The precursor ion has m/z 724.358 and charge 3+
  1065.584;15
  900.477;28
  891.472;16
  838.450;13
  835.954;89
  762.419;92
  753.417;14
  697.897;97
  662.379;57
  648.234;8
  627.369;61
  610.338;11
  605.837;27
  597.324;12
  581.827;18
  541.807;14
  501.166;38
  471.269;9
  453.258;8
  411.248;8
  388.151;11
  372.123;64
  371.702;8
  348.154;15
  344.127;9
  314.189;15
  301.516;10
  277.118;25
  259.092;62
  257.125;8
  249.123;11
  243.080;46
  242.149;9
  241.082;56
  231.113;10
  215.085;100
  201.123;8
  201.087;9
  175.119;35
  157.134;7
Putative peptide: C[+39.9949]VEEFEALQQVLDAQPRR
Posterior probability: 75%
Lower-ranked matches: anything else [25%]
What each peak is:
y1 +R: 175.119
y5: 627.369
y5^2+: 314.189
y6^2+ +D: 371.702
y9^2+ +QVL: 541.807
y10^2+ +Q: 605.837
y11^2+ +L: 662.379
y12^2+ +A: 697.897
y13^2+ +E: 762.419
y14^2+ +F: 835.954
y15^2+ +E: 900.477
b2 +C[+39.9949]V: 243.080
b3 +E: 372.123
b4 +E: 501.166
b5 +F: 648.234
y3-NH3: 411.248
y5-NH3: 610.338
y7-NH3: 838.450
y9-NH3: 1065.584
y10-NH3^2+: 597.324
y13-H2O^2+: 753.417
y15-H2O^2+: 891.472
a2: 215.085
a3: 344.127
int(EA): 201.087
int(EE-H2O): 241.082
int(LQ): 242.149
int(EF-CO): 249.123
int(QQ): 257.125
int(EE): 259.092
int(EF): 277.118
int(FEA): 348.154
int(AQPR): 453.258

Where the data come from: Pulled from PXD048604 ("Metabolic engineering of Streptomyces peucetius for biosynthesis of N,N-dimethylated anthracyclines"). The sample under study is from Streptomyces peucetius subsp. caesius. The enzyme used for digestion was trypsin. Fragment spectra were generated by HCD and measured on Q Exactive HF.